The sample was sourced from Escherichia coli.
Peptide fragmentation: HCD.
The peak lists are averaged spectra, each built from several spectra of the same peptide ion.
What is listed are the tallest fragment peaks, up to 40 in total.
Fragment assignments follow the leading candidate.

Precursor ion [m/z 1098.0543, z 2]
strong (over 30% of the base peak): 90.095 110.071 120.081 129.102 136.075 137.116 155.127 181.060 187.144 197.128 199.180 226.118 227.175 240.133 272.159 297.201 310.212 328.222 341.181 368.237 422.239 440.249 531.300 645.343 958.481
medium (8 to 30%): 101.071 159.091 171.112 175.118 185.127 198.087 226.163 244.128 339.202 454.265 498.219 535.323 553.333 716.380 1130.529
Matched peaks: 227.175 = b2 +II | 328.222 = b3 +T | 272.159 = y3-H2O | 310.212 = b3-H2O | 199.180 = a2 | 226.118 = int GSV-H2O | 244.128 = int GSV | 101.071 = imm Q | 136.075 = imm Y
Putative peptide: IITIGSVVGTMGN(+0.98)GGQANYAAAK(+0.98) (45%); else IITIGSVVGTMGNGGQAN(+0.98)YAAAK(+0.98) (10%); else IITIGSVVGTMGNGGQ(+0.98)ANYAAAK(+0.98) (5%)
The doubt is over which residue is modified.